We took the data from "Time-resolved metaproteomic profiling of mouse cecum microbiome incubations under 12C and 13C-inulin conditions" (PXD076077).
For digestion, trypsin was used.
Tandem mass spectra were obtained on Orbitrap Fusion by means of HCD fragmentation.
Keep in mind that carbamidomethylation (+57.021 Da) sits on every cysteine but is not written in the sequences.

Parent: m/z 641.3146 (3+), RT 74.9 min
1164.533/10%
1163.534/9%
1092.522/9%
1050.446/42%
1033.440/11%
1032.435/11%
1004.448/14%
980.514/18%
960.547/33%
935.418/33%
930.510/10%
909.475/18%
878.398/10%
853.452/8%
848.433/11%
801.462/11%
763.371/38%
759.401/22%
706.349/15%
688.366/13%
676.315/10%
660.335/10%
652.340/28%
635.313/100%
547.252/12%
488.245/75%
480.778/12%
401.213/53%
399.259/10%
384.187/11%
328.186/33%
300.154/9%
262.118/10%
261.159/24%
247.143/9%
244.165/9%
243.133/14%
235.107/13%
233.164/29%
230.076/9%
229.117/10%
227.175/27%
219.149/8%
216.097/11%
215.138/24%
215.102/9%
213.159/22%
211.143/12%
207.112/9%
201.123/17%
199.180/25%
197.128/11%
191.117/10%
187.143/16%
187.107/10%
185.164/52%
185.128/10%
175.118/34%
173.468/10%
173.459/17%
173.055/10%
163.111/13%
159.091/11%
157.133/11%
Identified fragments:
175.12: y1 +R
401.21: y3 +PE
488.25: y4 +S
635.31: y5 +F
706.35: y6 +A
763.37: y7 +G
878.40: y8 +D
935.42: y9 +G
1050.45: y10 +D
1163.53: y11 +L
688.37: b6
759.40: b7 +A
384.19: y3-NH3
1032.44: y10-H2O
230.08: internal GDG
300.15: internal ALD
328.19: internal VDI
1033.44: y10-H2O 13C
1164.53: y11 13C
Assignment: VVDIFNALDGDGAFSPER - 99%
Modifications: none | Theoretical neutral mass: 1920.9218 Da | Error: +0.1 ppm | Share of listed intensity explained: 44% | Bonds covered: 11 of 17